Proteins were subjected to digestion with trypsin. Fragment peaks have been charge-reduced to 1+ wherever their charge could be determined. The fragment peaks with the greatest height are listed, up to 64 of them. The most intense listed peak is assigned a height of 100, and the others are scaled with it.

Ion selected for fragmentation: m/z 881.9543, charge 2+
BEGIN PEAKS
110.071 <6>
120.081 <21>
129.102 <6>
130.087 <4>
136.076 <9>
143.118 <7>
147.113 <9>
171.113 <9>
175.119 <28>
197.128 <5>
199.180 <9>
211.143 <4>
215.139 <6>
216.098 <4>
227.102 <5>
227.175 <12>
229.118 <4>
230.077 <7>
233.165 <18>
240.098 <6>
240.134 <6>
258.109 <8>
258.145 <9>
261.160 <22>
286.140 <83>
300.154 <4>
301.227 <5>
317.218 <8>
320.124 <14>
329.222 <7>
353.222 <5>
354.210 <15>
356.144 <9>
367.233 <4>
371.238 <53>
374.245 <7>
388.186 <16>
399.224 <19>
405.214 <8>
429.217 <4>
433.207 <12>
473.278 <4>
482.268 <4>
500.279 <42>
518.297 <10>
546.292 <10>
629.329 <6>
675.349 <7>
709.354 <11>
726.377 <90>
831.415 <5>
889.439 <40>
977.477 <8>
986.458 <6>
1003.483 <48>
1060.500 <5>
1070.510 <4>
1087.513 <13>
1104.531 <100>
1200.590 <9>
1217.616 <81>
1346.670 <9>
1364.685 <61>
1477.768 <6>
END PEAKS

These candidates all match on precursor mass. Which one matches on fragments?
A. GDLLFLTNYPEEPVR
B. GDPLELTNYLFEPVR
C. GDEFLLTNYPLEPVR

The answer is A. Matched b and y ions by option: 14 for A, 5 for B and 3 for C.

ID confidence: 0.99
Assignments: imm. F 120.081, imm. Y 136.076, y1 175.119, int PV 197.128, int LL-CO 199.180, int LT 215.139, int TN 216.098, int PE 227.102, int LL 227.175, int DL 229.118, int LF-CO 233.165, a3 258.145, int LF 261.160, b3 286.140, y3-NH3 354.210, int PEE 356.144, y3 371.238, int LLF 374.245, b4 399.224, y4-H2O 482.268, y4 500.279, a5 518.297, b5 546.292, y5 629.329, y6-NH3 709.354, y6 726.377, y7 889.439, y8-NH3 986.458, y8 1003.483, y9-NH3 1087.513, y9 1104.531, y10-NH3 1200.590, y10 1217.616, y11-H2O 1346.670, y11 1364.685, y12 1477.768